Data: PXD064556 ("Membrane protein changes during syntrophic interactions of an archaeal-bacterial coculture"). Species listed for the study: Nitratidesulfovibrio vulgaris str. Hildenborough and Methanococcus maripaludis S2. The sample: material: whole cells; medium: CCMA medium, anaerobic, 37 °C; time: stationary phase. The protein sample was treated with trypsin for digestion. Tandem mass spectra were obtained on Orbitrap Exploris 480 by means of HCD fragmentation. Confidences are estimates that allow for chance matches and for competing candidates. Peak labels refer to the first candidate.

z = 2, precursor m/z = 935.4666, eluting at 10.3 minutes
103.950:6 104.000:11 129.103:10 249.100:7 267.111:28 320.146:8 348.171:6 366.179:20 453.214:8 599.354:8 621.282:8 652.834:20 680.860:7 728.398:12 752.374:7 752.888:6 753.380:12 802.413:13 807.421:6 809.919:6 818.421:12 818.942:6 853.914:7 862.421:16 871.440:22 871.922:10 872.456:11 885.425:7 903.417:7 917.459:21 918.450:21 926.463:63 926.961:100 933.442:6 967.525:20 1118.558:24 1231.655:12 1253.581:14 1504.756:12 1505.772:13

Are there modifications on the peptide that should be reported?
No, none to report.

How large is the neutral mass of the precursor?
1868.919 Da. Working: subtract the proton mass 1.00728 from the m/z, then multiply by 2.

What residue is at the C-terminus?
Lysine, symbol K.

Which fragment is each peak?
818.42 -> y7+; 933.44 -> y8+ +D; 1118.56 -> y10+ +GK; 1231.66 -> y11+ +I; 1504.76 -> y13+ +SW; 752.89 -> y13++; 802.41 -> y14++ +V; 267.11 -> b2+ +EH; 366.18 -> b3+ +V; 453.21 -> b4+ +S; 752.37 -> b6+ +WI; 862.42 -> b15++; 129.10 -> y1-H2O+; 249.10 -> b2-H2O+; 348.17 -> b3-H2O+; 621.28 -> b5-H2O+; 853.91 -> b15-NH3++; 926.46 -> precursor-H2O++; 926.96 -> precursor-NH3++; 1505.77 -> y13+ iso1

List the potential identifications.
EHVSWIGKDREANSNK (99%)

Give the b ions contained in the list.
b2, b3, b4, b6 and b15.

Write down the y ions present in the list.
y7, y8, y10, y11, y13 and y14.